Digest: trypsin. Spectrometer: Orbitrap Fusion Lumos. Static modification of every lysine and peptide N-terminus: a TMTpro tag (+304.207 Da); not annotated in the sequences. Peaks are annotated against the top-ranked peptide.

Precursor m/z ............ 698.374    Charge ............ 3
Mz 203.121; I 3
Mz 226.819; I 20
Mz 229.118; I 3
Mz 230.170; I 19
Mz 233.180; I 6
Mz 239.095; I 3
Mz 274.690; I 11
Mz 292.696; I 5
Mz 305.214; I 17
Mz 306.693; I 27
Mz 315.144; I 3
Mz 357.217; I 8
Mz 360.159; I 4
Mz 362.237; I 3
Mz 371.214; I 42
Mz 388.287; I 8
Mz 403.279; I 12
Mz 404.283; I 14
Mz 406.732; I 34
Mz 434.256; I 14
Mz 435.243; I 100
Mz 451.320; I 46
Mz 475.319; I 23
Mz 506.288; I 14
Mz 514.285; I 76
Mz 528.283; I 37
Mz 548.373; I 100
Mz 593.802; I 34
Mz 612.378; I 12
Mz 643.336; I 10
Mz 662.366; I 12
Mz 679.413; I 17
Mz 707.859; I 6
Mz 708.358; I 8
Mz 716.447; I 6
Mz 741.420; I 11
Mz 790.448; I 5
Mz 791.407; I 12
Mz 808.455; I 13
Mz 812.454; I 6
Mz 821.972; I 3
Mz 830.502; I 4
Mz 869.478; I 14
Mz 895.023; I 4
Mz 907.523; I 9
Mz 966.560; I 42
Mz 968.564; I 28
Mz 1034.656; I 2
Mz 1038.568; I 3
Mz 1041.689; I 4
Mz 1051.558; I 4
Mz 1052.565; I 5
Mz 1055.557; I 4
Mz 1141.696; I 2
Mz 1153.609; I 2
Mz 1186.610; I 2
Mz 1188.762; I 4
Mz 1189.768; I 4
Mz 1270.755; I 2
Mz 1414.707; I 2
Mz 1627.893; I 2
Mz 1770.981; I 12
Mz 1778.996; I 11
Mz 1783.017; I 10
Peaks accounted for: 451.320 y1 +K, 548.373 y2 +P, 274.690 y2++, 679.413 y3 +M, 808.455 y4 +E, 907.523 y5 +V, 1038.568 y6 +M, 362.237 b1 +G, 475.319 b2 +L, 612.378 b3 +H, 306.693 b3++, 741.420 b4 +E, 371.214 b4++, 812.454 b5 +A, 406.732 b5++, 869.478 b6 +G, 435.243 b6++, 1055.557 b7 +W, 528.283 b7++, 593.802 b8++ +M, 643.336 b9++ +V, 1414.707 b10 +E, 707.859 b10++, 790.448 y4-H2O, 229.118 int(VE), 315.144 int(AGW), 360.159 int(MVE), 305.214 intact tag, 708.358 b10++ iso1
Hits:
  GLHEAGWMVEMPK [confident]
PTMs: only the fixed ones | Calculated mass: 2092.1095 Da | Intensity explained: 61% | Backbone bonds with an ion: 12 of 12 | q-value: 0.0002
Likely interfering peptide: EIDEIFTGKK, charge 3, m/z 698.09; its peaks: 662.366 b3, 791.407 b4, 1041.689 y4, 1051.558 b6, 1188.762 y5